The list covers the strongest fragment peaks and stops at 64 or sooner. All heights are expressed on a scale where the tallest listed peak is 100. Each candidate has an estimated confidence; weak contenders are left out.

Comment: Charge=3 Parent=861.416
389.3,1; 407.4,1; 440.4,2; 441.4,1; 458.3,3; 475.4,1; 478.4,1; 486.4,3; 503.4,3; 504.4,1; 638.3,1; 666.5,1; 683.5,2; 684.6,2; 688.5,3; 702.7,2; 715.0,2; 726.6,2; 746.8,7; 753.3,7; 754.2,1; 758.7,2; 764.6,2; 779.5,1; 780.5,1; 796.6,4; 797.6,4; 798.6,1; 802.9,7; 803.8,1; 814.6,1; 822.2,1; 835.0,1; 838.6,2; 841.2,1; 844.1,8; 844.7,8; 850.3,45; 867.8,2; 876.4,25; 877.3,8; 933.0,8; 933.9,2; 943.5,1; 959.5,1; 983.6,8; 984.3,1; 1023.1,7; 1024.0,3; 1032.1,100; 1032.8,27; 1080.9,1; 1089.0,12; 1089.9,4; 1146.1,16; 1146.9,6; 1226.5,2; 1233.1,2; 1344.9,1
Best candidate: EYNNPTIFVTENGFNQVHAPYK
How sure: very likely, 90%
Competing matches: -
Chemical formula: C118H168N30O36; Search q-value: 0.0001; Observed mass: 2581.226 Da
Assigned peaks:
y14++ 802.9
y15++ 876.4
y19++ or b19++ 1089.0

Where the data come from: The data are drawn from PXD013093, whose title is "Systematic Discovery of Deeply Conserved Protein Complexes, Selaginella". Taxonomy: Selaginella moellendorffii. Conditions of this sample: run type: fraction series; material: green tissue; extract: native protein extract, size exclusion chromatography; fraction: SEC fraction 26. The enzyme used for digestion was trypsin. Instrument used: Orbitrap Fusion Lumos. The fragment scans are low resolution (about ±0.5 m/z).